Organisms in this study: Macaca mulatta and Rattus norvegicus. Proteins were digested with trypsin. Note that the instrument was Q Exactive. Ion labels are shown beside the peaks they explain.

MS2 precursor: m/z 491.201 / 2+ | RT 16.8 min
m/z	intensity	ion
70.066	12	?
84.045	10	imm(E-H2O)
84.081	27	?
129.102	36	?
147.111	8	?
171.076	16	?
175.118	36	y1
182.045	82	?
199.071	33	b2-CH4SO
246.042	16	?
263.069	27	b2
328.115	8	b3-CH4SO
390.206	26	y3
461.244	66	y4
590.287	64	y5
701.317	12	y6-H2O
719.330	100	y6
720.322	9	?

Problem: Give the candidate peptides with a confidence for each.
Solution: DM[Oxidation]EEASQR
Confidence: 99%